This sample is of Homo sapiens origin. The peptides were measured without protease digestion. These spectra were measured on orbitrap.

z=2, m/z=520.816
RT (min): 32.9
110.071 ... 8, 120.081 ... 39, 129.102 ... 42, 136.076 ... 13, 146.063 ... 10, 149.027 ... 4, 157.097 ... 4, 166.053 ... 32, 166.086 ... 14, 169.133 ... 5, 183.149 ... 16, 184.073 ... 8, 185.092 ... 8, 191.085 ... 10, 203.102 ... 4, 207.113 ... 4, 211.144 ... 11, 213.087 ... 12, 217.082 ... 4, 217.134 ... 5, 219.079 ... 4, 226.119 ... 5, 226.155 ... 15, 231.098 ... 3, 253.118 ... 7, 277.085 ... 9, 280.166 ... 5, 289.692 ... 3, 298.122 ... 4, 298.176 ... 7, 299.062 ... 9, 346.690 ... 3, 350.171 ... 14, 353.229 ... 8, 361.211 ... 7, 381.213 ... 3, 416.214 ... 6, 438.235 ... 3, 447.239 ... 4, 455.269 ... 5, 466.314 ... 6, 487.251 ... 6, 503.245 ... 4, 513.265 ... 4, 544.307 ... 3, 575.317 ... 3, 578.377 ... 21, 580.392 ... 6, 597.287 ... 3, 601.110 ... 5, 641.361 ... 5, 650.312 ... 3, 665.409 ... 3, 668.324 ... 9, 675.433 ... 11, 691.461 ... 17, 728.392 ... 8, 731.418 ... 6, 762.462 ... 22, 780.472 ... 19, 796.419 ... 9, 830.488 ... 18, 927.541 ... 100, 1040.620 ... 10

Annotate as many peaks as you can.
927.541: y8
120.081: Imm-F
578.377: internal-PVRPK
830.488: y7
691.461: b6
183.149: a2
166.086: y1
350.171: y3
675.433: internal-PVRPKP
211.144: b2
1040.620: p
353.229: internal-PVR
253.118: y2
466.314: b4
731.418: y6
455.269: y8-H2O(2+)
575.317: y5

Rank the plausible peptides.
IPVRPKPSF, confident
Probable co-eluting peptide: FPKATDKSF [z=2] - y3 381.213, y5 597.287, y6 668.324, y7 796.419